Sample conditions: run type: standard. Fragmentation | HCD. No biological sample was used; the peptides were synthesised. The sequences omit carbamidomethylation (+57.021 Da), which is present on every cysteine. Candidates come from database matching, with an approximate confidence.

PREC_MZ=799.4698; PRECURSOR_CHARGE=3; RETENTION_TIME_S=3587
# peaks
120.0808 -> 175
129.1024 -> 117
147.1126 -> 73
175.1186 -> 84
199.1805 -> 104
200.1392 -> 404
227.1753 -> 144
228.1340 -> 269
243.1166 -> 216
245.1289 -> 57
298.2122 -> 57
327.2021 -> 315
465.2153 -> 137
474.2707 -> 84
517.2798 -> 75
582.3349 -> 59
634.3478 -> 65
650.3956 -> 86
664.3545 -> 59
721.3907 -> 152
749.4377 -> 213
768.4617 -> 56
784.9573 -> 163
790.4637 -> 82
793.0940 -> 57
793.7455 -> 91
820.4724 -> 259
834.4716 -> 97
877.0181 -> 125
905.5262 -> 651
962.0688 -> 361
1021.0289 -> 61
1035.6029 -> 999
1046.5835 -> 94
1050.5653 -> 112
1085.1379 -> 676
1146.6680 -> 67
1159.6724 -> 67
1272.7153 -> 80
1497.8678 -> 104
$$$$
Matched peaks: 147.1126 (y1 +K) | 721.3907 (y6) | 834.4716 (y7 +I) | 1272.7153 (y11) | 1497.8678 (y13 +PK) | 749.4377 (y13 2+) | 784.9573 (y14 2+ +A) | 820.4724 (y15 2+ +A) | 877.0181 (y16 2+ +I) | 905.5262 (y17 2+ +G) | 962.0688 (y18 2+ +L) | 1035.6029 (y19 2+ +F) | 1085.1379 (y20 2+ +V) | 228.1340 (b2 +NL) | 327.2021 (b3 +V) | 474.2707 (b4 +F) | 129.1024 (y1-H2O) | 200.1392 (a2) | 199.1805 (int LI-CO) | 227.1753 (int LI) | 120.0808 (immonium F)
ID: NLVFLGIAAPKPDLIIFLEQGK
ID confidence: 99%
Modifications: none
Calculated monoisotopic mass: 2395.3879 Da
Precursor mass error: -0.1 ppm
Intensity explained: 78%
Bonds covered: 12 of 21
Precursor neutral mass: 2395.388 Da